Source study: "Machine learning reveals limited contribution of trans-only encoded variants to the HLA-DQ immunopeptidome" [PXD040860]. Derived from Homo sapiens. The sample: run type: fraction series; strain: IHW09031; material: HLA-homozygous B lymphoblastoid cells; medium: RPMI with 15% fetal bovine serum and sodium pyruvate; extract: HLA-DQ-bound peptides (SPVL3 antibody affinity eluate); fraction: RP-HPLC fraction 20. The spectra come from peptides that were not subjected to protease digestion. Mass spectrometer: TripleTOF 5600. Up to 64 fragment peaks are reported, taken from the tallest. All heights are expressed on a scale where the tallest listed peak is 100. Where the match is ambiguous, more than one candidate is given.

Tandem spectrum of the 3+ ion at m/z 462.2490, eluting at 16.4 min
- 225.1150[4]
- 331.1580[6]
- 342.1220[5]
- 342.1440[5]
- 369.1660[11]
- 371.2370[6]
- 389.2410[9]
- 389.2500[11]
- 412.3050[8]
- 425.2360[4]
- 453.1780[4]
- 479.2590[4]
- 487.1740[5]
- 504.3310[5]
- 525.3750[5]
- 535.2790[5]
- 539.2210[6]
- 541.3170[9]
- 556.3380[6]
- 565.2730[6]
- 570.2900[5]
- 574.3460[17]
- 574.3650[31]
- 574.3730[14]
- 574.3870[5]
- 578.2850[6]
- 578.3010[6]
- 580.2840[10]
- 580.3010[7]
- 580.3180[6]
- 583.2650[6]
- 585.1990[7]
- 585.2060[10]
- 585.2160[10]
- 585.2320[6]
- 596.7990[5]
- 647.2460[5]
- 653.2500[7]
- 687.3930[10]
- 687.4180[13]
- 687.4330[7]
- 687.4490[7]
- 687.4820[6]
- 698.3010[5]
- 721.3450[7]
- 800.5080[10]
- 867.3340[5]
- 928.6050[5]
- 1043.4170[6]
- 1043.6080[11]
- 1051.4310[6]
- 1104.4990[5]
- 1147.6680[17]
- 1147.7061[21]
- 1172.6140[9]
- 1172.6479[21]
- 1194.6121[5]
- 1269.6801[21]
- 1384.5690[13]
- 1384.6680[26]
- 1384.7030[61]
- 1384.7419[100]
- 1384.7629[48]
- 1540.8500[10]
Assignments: y3 +IEK (389.2410); y5 +GK (574.3650); y6 +L (687.4330); y7 +L (800.5080); y9 +GA (928.6050); y10 +D (1043.6080); y11 +E (1172.6479); y12 +P (1269.6801); b3 +DPE (342.1220); b6 +DGA (585.2160); b7 +L (698.3010); y3-H2O (371.2370); y5-H2O (556.3380); y11-NH3 2+ (578.3010); precursor (1384.7419); PEDGAL internal (583.2650)
Suggested sequence: DPEDGALLGKIEK (99%)
Chemical formula: C60H101N15O22 | Matched intensity: 35% | Backbone bonds with an ion: 8 of 12 | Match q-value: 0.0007 | Protein: Polypeptide N-acetylgalactosaminyltransferase 2 (GALNT2, Q10471) | Precursor neutral mass: 1383.725 Da